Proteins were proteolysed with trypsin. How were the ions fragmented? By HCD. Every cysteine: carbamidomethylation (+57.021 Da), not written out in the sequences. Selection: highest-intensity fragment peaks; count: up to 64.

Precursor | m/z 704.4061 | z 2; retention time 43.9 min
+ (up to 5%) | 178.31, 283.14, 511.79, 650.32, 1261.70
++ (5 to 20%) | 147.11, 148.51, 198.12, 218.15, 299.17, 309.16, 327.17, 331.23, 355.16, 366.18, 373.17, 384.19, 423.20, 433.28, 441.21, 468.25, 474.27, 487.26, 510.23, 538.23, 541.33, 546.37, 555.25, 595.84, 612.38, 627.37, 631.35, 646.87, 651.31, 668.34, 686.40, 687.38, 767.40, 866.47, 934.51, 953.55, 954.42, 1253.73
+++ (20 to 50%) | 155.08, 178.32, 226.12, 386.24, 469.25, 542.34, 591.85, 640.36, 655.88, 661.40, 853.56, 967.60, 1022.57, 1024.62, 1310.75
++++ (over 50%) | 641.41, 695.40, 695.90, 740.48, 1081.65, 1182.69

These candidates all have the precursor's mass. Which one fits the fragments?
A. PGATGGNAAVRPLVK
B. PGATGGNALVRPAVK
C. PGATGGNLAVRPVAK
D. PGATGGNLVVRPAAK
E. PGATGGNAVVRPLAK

Best fit: D
b and y ion matches: 20 for A, 20 for B, 24 for C, 31 for D and 23 for E.

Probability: 0.99
Fragment annotation: 147.11 y1+ | 155.08 b2+ | 198.12 a3+ | 218.15 y2+ | 226.12 b3+ | 299.17 a4+ | 309.16 b4-H2O+ | 327.17 b4+ | 366.18 b5-H2O+ | 384.19 b5+ | 386.24 y4+ | 423.20 b6-H2O+ | 441.21 b6+ | 511.79 b11++ | 538.23 b7-NH3+ | 541.33 y11++ | 542.34 y5+ | 555.25 b7+ | 591.85 y12++ | 595.84 b13++ | 627.37 y13++ | 631.35 b14++ | 641.41 y6+ | 646.87 y14-H2O++ | 650.32 b8-H2O+ | 651.31 b8-NH3+ | 655.88 y14++ | 668.34 b8+ | 695.40 precursor-H2O++ | 695.90 precursor-NH3++ | 740.48 y7+ | 767.40 b9+ | 853.56 y8+ | 866.47 b10+ | 967.60 y9+ | 1022.57 b11+ | 1024.62 y10+ | 1081.65 y11+ | 1182.69 y12+ | 1253.73 y13+ | 1261.70 b14+ | 1310.75 y14+